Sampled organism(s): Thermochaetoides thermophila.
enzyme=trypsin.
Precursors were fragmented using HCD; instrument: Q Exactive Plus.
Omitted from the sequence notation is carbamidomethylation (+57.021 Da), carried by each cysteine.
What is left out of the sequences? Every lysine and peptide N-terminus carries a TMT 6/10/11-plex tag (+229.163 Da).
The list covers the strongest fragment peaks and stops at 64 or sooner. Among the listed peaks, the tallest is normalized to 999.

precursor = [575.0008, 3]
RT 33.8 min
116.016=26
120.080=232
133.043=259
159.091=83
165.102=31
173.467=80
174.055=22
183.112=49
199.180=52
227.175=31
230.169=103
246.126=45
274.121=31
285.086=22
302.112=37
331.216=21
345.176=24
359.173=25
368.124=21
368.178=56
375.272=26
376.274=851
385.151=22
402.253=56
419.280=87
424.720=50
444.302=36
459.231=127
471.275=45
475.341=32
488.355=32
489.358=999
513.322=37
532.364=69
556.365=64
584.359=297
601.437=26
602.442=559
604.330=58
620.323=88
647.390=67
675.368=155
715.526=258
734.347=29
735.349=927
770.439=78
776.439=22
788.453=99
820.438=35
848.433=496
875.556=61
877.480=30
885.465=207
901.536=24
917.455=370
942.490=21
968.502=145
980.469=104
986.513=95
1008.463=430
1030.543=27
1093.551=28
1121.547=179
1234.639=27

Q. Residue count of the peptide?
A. Residue count: 10.

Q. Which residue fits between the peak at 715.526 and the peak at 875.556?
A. The spacing comes out at 160.030. That corresponds to cysteine (C) with carbamidomethylation, residue mass 160.031.

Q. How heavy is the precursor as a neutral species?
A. 1721.981 Da, calculated as (m/z − 1.00728) × 3.

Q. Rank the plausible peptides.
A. TAW(diox)DLCLLLK (confidence 0.90)

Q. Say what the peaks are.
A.
* 133.04 = immonium C(cam)
* 159.09 = immonium W
* 199.18 = int(LL-CO)
* 227.18 = int(LL)
* 230.17 = whole tag
* 246.13 = int(LC-CO)
* 274.12 = int(LC)
* 331.22 = b1
* 376.27 = y1
* 402.25 = b2
* 489.36 = y2
* 602.44 = y3
* 620.32 = b3
* 715.53 = y4
* 735.35 = b4
* 820.44 = a5
* 848.43 = b5
* 875.56 = y5
* 980.47 = a6
* 1008.46 = b6
* 1093.55 = a7
* 1121.55 = b7
* 1234.64 = b8